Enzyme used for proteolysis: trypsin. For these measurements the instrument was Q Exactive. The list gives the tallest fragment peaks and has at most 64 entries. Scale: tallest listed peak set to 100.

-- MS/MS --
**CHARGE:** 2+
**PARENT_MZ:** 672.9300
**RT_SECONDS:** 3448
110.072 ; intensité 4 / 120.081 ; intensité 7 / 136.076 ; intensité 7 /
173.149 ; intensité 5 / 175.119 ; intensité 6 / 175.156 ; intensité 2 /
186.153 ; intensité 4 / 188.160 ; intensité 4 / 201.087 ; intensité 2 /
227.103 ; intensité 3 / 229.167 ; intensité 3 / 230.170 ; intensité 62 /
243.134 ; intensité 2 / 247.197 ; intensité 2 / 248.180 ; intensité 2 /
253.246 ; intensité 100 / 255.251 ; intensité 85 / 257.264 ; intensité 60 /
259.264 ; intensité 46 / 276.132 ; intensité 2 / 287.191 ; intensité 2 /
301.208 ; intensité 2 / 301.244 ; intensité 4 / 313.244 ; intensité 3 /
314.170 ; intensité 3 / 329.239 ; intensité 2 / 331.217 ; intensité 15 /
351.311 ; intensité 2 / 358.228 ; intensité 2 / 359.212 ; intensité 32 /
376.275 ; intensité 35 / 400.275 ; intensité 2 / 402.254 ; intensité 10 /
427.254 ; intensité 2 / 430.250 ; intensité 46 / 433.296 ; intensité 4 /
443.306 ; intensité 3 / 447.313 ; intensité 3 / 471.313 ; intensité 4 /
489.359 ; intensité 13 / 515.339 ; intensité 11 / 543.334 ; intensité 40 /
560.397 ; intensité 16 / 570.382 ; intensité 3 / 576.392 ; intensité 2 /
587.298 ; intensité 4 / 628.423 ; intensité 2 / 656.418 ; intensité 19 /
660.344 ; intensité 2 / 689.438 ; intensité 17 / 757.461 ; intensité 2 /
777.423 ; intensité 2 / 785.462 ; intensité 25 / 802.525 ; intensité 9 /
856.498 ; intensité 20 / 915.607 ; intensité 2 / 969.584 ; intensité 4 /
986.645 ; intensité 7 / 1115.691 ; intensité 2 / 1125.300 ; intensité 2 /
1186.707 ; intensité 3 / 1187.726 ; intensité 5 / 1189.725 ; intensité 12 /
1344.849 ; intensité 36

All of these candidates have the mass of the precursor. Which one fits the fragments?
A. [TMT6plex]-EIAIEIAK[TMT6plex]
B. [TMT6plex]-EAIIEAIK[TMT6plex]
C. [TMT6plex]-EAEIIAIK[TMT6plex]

B, that is, [TMT6plex]-EAIIEAIK[TMT6plex]. Looking at matched b and y ions, we get 11 for A, 14 for B and 10 for C.

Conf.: 0.99
Matched peaks: 230.170 = intact tag, 314.170 = int. IEA, 331.217 = a(1), 359.212 = b(1), 376.275 = y(1), 402.254 = a(2), 427.254 = int. AIIE, 430.250 = b(2), 489.359 = y(2), 515.339 = a(3), 543.334 = b(3), 560.397 = y(3), 628.423 = a(4), 656.418 = b(4), 689.438 = y(4), 757.461 = a(5), 785.462 = b(5), 802.525 = y(5), 856.498 = b(6), 915.607 = y(6), 969.584 = b(7), 986.645 = y(7), 1344.849 = precursor